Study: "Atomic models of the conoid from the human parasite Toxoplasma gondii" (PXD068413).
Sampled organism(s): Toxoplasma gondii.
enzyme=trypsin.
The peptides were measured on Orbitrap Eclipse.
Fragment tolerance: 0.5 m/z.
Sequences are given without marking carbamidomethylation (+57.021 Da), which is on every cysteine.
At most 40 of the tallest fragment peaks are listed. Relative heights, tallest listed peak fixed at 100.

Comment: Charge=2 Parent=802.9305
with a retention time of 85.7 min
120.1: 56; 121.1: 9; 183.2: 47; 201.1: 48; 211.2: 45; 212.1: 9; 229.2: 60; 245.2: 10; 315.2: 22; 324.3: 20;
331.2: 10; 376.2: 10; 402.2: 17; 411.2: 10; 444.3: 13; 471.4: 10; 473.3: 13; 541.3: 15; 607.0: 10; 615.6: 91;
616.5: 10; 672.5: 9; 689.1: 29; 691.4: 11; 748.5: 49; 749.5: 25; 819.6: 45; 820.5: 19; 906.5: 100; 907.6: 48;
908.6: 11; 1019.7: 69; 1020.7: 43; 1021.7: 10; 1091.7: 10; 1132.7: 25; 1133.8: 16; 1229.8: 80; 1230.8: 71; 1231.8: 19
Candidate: DLFPLLSAGTSTSPAK, probability 0.99
Modified residues: none; Molecular formula: C72H117N17O24; Calculated monoisotopic mass: 1603.8457 Da; Mass error: +0.4 ppm; Share of listed intensity explained: 81%; Bonds covered: 10 of 15; Protein's organism: Toxoplasma gondii; Observed mass: 1603.846 Da; Residues the ladder does not order: D1-L2, T10-T12, P14-K16
Fragment matches:
120.1  F immonium
201.1  a2+
211.2  b2-H2O+
229.2  b2+
315.2  y3+
376.2  b3+
402.2  y4+
473.3  b4+
615.6  y13++
689.1  y14++
691.4  y7+
748.5  y8+
749.5  y8+ 13C
819.6  y9+
820.5  y9+ 13C
906.5  y10+
907.6  y10+ 13C
1019.7  y11+
1020.7  y11+ 13C
1132.7  y12+
1133.8  y12+ 13C
1229.8  y13+
1230.8  y13+ 13C